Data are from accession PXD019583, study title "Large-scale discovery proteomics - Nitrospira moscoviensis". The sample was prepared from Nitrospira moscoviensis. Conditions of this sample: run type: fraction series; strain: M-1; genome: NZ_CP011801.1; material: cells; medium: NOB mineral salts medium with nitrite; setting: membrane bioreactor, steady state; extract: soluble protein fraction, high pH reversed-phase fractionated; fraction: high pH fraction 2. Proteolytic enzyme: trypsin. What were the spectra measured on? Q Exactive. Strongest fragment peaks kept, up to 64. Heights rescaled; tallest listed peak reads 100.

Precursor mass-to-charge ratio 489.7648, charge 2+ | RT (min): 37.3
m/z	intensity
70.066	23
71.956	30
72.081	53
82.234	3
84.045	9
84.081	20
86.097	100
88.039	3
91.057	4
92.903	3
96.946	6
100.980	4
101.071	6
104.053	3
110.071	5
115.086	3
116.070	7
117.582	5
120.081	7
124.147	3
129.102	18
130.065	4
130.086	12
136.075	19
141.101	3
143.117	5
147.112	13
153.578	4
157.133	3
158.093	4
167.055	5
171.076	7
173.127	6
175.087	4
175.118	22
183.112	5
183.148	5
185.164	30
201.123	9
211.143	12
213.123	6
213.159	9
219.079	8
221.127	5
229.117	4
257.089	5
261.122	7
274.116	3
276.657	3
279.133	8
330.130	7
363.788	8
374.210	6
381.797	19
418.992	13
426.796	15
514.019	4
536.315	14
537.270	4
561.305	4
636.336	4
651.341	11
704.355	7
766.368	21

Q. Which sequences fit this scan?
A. LVDDVYVR
Conf.: fairly confident

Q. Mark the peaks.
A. 175.118 is y1+, 536.315 is y4+, 651.341 is y5+, 766.368 is y6+, 213.159 is b2+, 158.093 is y1-NH3+, 185.164 is a2+, 330.130 is internal-VDD, 72.081 is Imm-V, 86.097 is Imm-L/I, 88.039 is Imm-D, 136.075 is Imm-Y